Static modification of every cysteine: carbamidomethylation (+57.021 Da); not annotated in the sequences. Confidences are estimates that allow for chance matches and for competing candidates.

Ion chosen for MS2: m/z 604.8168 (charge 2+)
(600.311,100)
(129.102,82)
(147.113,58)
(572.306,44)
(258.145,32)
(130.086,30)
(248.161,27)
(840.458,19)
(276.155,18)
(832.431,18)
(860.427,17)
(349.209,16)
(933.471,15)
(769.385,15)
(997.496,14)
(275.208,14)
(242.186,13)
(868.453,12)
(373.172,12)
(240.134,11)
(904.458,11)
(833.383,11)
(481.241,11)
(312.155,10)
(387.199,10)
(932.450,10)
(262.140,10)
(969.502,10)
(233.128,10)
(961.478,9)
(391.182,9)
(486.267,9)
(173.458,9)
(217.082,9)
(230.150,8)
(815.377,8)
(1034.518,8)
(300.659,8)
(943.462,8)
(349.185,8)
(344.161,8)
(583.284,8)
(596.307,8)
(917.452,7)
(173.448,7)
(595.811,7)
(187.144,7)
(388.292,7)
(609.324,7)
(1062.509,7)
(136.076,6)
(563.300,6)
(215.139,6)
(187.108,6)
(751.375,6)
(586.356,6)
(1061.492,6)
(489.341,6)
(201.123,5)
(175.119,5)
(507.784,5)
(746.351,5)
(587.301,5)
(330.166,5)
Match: RTEVNPYTTK (prob. 99%)
Molecular formula: C52H85N15O18
Calculated mass: 1207.6197 Da
Precursor mass error: -0.5 ppm
Bond coverage: 7 of 9
Protein match: RND transporter, HAE1/HME family, permease protein (HMPREF0397_2089, D5RFV4)
Residues: 270-279
Observed mass: 1207.619 Da
Order taken from the database: R1-E3
Assigned peaks: y1-H2O at 129.102, y1-NH3 at 130.086, immonium Y at 136.076, y1 at 147.113, y2-H2O at 230.150, y2 at 248.161, b5(2+) at 300.659, int(TEV-H2O) at 312.155, int(TEV) at 330.166, b6(2+) at 349.185, y3 at 349.209, b3 at 387.199, b8(2+) at 481.241, b4 at 486.267, b5-NH3 at 583.284, precursor-H2O(2+) at 595.811, precursor-NH3(2+) at 596.307, b5 at 600.311, y5 at 609.324, a7 at 832.431, b7 at 860.427, y8-H2O at 933.471, b8-H2O at 943.462, b8 at 961.478, y9-H2O at 1034.518
Looks chimeric with: ERM[Oxidation]EIASVEK [z=2] - y2 at 276.155, b6 at 746.351, b7 at 833.383, b8 at 932.450, b9 at 1061.492

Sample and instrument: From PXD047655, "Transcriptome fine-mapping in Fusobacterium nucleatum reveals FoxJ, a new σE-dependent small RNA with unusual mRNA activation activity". The sample comes from Fusobacterium nucleatum subsp. nucleatum ATCC 23726. Recorded for this sample: strain: ATCC 23726; material: cells; genome: NZ_CP028109.1. Proteolysis was carried out with trypsin. Instrument used: Orbitrap Fusion. Fragmentation used: HCD.